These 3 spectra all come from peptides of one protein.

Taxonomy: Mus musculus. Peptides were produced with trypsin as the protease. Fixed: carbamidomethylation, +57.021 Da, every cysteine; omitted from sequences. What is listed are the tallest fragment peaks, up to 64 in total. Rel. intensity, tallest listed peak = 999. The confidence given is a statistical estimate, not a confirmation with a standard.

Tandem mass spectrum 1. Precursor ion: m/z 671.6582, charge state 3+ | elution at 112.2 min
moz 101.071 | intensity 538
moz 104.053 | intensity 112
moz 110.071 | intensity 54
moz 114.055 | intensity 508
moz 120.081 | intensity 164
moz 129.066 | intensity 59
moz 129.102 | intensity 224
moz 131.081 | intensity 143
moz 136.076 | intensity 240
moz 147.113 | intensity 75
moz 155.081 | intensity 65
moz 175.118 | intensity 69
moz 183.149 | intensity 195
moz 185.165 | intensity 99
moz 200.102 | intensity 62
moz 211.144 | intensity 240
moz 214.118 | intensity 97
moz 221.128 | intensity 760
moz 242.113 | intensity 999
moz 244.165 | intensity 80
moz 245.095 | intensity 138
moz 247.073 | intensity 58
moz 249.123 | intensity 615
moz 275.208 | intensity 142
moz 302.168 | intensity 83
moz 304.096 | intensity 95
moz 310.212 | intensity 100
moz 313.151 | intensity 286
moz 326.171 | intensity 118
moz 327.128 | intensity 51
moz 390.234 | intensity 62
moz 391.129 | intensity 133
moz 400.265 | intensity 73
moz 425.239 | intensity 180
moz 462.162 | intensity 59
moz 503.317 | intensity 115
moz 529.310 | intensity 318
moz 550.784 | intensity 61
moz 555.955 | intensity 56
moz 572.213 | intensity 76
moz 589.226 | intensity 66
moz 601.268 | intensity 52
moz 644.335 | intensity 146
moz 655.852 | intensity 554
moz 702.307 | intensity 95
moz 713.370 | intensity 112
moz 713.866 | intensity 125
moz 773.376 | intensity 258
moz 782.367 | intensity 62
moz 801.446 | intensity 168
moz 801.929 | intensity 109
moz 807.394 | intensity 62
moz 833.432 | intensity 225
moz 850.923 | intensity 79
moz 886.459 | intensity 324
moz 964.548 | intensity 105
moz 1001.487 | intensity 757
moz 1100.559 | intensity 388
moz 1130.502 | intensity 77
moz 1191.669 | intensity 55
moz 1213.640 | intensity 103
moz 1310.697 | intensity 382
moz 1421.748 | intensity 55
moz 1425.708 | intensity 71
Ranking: {"[+42.0106]-AQASGMDPLVDIEDERPK": "very strong"}
Peak identities:
m/z 101.07: immonium Q
m/z 104.05: immonium M
m/z 114.06: b1
m/z 129.10: y1-H2O
m/z 147.11: y1
m/z 183.15: internal PL-CO
m/z 200.10: internal QA
m/z 211.14: internal PL
m/z 214.12: a2
m/z 242.11: b2
m/z 244.17: y2
m/z 247.07: internal MD
m/z 304.10: internal GMD
m/z 310.21: internal PLV
m/z 313.15: b3
m/z 326.17: internal DPL
m/z 391.13: internal SGMD
m/z 400.27: y3
m/z 425.24: internal DPLV
m/z 529.31: y4
m/z 550.78: y9++
m/z 644.34: y5
m/z 655.85: y11++
m/z 713.37: y12++
m/z 713.87: y12++ isotope
m/z 773.38: y6
m/z 807.39: y14++
m/z 886.46: y7
m/z 1001.49: y8
m/z 1100.56: y9
m/z 1213.64: y10
m/z 1310.70: y11
m/z 1425.71: y12

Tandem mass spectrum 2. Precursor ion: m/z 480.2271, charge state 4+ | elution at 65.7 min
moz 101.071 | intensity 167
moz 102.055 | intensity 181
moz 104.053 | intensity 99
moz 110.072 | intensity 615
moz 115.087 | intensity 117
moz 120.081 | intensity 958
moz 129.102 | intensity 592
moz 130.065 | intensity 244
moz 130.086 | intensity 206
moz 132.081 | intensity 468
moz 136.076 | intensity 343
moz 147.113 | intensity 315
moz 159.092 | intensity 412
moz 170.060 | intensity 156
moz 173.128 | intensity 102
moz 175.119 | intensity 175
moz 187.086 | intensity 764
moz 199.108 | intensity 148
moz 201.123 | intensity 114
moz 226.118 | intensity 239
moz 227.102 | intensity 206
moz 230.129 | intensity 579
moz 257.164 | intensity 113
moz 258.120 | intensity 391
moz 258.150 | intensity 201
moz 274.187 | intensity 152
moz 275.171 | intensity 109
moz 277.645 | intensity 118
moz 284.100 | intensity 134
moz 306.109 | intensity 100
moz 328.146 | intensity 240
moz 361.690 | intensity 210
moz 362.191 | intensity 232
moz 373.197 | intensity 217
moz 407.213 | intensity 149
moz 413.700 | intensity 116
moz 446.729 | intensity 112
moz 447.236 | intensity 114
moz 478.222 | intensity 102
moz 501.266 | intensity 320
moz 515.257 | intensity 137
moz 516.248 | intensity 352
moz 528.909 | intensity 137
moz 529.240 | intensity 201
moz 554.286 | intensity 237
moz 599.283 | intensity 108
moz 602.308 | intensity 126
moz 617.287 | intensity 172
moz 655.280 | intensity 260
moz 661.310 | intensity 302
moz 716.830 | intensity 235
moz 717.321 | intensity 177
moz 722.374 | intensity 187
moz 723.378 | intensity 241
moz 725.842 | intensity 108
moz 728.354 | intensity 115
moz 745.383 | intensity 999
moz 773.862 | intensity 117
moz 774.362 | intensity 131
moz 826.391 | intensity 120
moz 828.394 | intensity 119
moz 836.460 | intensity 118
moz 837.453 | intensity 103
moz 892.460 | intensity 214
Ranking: {"AWNPQYEHFPSREEK": "very strong"}
Peak identities:
m/z 101.07: immonium Q
m/z 102.06: immonium E
m/z 110.07: immonium H
m/z 120.08: immonium F
m/z 129.10: y1-H2O
m/z 130.09: y1-NH3
m/z 136.08: immonium Y
m/z 147.11: y1
m/z 159.09: immonium W
m/z 226.12: internal PQ
m/z 230.13: a2
m/z 258.12: b2
m/z 258.15: y2-H2O
m/z 373.20: y6++
m/z 446.73: y7++
m/z 447.24: y7++ isotope
m/z 515.26: y8++
m/z 516.25: y12+++
m/z 655.28: internal PQYEH
m/z 661.31: y10++
m/z 716.83: y11-NH3++
m/z 728.35: y6-NH3
m/z 745.38: y6
m/z 773.86: y12++
m/z 774.36: y12++ isotope
m/z 892.46: y7

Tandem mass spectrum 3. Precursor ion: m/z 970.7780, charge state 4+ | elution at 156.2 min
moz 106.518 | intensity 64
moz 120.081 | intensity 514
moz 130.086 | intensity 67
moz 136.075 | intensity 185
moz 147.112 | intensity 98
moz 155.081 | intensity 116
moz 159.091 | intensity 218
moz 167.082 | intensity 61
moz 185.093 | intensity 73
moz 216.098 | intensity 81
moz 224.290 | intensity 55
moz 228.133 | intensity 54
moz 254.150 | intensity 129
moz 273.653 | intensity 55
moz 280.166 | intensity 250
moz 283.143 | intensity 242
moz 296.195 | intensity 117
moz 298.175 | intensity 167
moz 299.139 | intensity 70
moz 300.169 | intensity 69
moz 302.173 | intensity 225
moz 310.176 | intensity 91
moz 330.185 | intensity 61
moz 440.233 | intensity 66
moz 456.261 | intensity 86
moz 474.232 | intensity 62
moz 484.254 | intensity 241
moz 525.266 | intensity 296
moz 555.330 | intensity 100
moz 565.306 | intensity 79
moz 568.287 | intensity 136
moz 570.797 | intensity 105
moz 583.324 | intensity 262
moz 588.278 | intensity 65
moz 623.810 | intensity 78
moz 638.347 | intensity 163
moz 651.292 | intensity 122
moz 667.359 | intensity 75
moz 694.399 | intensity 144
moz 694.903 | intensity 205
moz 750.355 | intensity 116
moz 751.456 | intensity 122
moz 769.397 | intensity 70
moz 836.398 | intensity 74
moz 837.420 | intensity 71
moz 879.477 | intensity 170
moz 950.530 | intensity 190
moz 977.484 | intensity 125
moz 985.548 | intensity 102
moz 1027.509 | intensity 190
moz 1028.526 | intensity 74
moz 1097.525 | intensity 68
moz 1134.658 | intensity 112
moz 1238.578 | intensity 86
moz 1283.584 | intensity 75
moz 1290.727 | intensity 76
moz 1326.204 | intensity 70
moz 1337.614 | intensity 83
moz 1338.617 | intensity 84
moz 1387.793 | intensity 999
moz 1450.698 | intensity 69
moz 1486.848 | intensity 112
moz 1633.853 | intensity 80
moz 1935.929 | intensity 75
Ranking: {"FYPGWVQVTCVLLSFLPSLWVPGVALAQLLSQYK": "very strong"}
Peak identities:
m/z 120.08: immonium F
m/z 130.09: y1-NH3
m/z 136.08: immonium Y
m/z 147.11: y1
m/z 155.08: internal PG
m/z 159.09: immonium W
m/z 167.08: internal PS-H2O
m/z 185.09: internal PS
m/z 216.10: internal SQ
m/z 228.13: internal VQ
m/z 254.15: internal VPG
m/z 280.17: internal LPS-H2O
m/z 283.14: a2
m/z 298.18: internal LPS
m/z 300.17: internal LW
m/z 310.18: y2
m/z 484.25: internal PSLW
m/z 525.27: y4
m/z 568.29: internal PGWVQ
m/z 583.32: internal PSLWV
m/z 638.35: y5
m/z 651.29: b5
m/z 667.36: internal PGWVQV
m/z 694.40: y13++
m/z 694.90: y13++ isotope
m/z 750.36: b6
m/z 879.48: y7
m/z 950.53: y8
m/z 977.48: b8
m/z 985.55: y18++
m/z 1134.66: y10
m/z 1238.58: b10
m/z 1290.73: y12
m/z 1337.61: b11
m/z 1338.62: b11 isotope
m/z 1387.79: y13
m/z 1450.70: b12
m/z 1486.85: y14

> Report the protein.
Sodium-dependent neutral amino acid transporter B(0)AT3 (Slc6a18, O88576).

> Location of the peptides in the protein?
AQASGMDPLVDIEDERPK (2-19), AWNPQYEHFPSREEK (547-561), FYPGWVQVTCVLLSFLPSLWVPGVALAQLLSQYK (562-595).

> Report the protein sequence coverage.
Together they cover 67 out of 615 residues (11%).